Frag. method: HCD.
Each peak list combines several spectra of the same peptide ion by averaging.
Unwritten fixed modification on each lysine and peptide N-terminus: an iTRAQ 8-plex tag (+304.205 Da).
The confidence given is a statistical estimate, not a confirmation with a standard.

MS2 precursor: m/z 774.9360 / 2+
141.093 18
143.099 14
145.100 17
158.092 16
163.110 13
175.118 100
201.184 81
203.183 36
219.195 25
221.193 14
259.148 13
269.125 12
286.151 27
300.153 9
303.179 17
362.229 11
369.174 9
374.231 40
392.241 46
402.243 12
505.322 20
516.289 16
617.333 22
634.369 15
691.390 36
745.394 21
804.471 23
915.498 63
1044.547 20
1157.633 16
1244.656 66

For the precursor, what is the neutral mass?
Using (m/z − 1.00728) × 2, the mass is 1547.857 Da.

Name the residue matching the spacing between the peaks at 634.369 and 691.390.
The gap comes to 57.021. The residue that fits is glycine (G), residue mass 57.021.

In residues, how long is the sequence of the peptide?
Peptide length = 11 residues.

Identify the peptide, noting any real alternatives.
1) SLEGLQTNVQR - secure, 99%

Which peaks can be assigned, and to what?
175.12 = y1, 303.18 = y2, 402.24 = y3, 516.29 = y4, 617.33 = y5, 745.39 = y6, 915.50 = y8, 1044.55 = y9, 1157.63 = y10, 392.24 = b1, 505.32 = b2, 634.37 = b3, 691.39 = b4, 804.47 = b5, 158.09 = y1-17, 286.15 = y2-17, 300.15 = LEG internal

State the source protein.
Large ribosomal subunit protein eL13z (RPL13B, P41127), residues 104 to 114.

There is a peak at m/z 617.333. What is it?
The annotation at m/z 617.333 is y5, which stands for the last 5 residues (TNVQR), charge 1+.

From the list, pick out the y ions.
y1, y2, y3, y4, y5, y6, y8, y9 and y10.

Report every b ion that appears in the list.
b1, b2, b3, b4 and b5.